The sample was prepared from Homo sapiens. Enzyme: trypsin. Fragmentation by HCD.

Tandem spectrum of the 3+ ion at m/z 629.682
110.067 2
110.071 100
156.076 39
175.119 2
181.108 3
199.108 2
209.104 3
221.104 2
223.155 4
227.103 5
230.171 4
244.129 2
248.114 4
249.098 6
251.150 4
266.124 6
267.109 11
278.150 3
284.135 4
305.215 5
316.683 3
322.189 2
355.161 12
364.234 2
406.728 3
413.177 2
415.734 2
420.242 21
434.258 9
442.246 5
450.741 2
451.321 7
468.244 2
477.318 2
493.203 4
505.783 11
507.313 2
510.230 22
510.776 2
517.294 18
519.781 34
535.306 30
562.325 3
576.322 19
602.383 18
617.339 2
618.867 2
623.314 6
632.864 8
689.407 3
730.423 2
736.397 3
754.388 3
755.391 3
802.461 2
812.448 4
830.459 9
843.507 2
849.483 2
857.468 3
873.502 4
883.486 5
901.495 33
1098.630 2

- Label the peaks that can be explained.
  156.076 y1+, 284.135 y2+, 413.177 y3+, 510.230 y4+, 623.314 y5+, 736.397 y6+, 849.483 y7+, 434.258 b1+, 535.306 b2+, 830.459 b5+, 901.495 b6+, 519.781 b7++, 576.322 b8++, 632.864 b9++, 689.407 b10++, 802.461 b12++, 266.124 y2-H2O+, 267.109 y2-NH3+, 493.203 y4-NH3+, 517.294 b2-H2O+, 812.448 b5-H2O+, 883.486 b6-H2O+, 510.776 b7-H2O++, 507.313 a2+, 873.502 a6+, 181.108 internal-AH-CO, 199.108 internal-TP, 209.104 internal-AH, 223.155 internal-HL-CO, 227.103 internal-PE, 251.150 internal-HL, 322.189 internal-AHL, 355.161 internal-PEQ, 364.234 internal-HLI, 468.244 internal-LPEQ, 477.318 internal-HLIL, 617.339 internal-PPTAHL, 110.071 Imm-H, 305.215 cleaved tag

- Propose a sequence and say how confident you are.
  (+304.21)-ETPPTAHLILPEQH (confidence 0.99)

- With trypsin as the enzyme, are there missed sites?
  Zero.

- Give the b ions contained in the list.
  b1, b2, b5, b6, b7, b8, b9, b10 and b12.

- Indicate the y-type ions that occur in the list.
  y1, y2, y3, y4, y5, y6 and y7.

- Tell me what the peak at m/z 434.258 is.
  m/z: 434.258 | Ion: b1+ | Description: the first residue (E), charge 1+